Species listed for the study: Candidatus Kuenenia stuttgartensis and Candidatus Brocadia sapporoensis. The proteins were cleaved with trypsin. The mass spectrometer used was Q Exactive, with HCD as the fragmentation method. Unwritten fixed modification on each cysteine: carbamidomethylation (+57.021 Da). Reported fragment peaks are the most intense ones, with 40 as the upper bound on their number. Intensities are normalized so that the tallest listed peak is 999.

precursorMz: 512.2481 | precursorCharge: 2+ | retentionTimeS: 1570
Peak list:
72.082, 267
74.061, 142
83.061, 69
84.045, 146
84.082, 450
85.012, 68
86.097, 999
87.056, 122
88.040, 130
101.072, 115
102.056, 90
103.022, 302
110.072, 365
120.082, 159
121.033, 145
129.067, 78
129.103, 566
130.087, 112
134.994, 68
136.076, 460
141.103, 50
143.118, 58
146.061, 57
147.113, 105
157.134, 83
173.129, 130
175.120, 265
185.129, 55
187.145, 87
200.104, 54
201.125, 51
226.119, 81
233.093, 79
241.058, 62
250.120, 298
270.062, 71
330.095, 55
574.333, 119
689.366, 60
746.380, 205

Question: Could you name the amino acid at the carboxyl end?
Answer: R, that is, arginine.

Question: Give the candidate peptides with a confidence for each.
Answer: NYGDSALQR
Match confidence: 0.99

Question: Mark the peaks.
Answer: 84.05 immonium Q-NH3, 86.10 immonium L/I, 87.06 a1, 88.04 immonium D, 101.07 immonium Q, 136.08 immonium Y, 175.12 y1, 250.12 a2, 574.33 y5, 689.37 y6, 746.38 y7